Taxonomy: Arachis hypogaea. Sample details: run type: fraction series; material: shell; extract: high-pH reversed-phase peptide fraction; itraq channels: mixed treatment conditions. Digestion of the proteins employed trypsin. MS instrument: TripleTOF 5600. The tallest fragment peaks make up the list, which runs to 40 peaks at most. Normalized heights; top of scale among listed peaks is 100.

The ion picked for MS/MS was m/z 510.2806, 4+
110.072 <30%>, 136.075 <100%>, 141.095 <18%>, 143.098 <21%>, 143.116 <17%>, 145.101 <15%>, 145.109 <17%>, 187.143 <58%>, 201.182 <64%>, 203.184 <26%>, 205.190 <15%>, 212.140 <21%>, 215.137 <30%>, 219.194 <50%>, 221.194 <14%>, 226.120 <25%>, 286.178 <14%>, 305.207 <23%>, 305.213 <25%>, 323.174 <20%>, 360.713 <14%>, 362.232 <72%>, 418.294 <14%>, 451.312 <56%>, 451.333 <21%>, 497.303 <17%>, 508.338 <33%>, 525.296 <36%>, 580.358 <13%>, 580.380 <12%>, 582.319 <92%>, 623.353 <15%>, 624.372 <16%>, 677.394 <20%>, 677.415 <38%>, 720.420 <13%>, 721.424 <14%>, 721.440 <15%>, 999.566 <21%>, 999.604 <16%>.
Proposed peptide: (+304.21)-GYGLSEQPPQPEK(+304.21)
Confidence: firm
Not ruled out: none in contention
Monoisotopic mass: 2037.0992 Da | Precursor error: -2.9 ppm | Backbone bonds with an ion: 7 of 12 | Residues the ladder does not order: L4-Q7, P8-Q10
Assignments: 136.075 -> immonium Y | 226.120 -> QP internal | 305.213 -> whole tag | 362.232 -> b1 | 451.312 -> y1 | 497.303 -> a2 | 525.296 -> b2 | 580.358 -> y2 | 582.319 -> b3 | 677.394 -> b4-H2O | 677.415 -> y3 | 999.566 -> y6